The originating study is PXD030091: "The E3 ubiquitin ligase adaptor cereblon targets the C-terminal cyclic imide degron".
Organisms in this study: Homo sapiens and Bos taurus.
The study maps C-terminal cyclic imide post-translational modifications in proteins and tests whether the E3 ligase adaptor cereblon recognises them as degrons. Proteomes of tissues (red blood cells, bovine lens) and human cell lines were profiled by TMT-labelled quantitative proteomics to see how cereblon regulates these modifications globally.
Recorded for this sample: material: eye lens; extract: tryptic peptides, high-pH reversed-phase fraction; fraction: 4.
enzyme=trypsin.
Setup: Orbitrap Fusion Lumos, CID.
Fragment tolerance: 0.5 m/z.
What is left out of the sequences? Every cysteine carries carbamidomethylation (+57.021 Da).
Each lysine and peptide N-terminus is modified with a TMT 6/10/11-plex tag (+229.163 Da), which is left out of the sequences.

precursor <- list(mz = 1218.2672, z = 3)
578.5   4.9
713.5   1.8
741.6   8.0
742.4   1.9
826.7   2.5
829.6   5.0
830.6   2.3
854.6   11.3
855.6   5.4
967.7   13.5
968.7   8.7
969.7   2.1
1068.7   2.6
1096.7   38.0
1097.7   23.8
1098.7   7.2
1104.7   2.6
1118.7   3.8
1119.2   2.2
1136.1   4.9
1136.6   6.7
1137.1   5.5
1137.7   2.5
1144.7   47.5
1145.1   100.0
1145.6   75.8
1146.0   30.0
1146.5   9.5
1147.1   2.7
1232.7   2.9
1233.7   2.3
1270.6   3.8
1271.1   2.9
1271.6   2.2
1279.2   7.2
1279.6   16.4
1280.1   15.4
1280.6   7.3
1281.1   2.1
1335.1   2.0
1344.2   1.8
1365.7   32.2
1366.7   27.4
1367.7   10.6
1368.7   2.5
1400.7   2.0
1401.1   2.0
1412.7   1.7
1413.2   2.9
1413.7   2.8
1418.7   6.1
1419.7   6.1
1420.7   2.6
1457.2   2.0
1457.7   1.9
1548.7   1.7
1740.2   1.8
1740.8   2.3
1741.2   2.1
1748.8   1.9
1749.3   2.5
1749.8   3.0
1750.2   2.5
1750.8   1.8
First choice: GYQYLLEPGDFRHWNEWGAFQPQMQAVR - 0.90
Modifications: only the fixed ones
Molecular formula: C166[13C]4H239N44[15N]O44S
Bonds covered: 9 of 27
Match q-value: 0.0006
Protein: Beta-crystallin B1 (CRYBB1, P07318)
Species: Bos taurus
Labelled peaks:
- 578.5: b3
- 741.6: b4
- 742.4: b4 isotope
- 829.6: y7
- 830.6: y7 isotope
- 854.6: b5
- 855.6: b5 isotope
- 967.7: b6
- 968.7: b6 isotope
- 1096.7: b7
- 1097.7: b7 isotope
- 1104.7: y9
- 1144.7: y18^2
- 1279.2: y21^2
- 1365.7: b10
- 1366.7: b10 isotope
- 1418.7: y12
- 1419.7: y12 isotope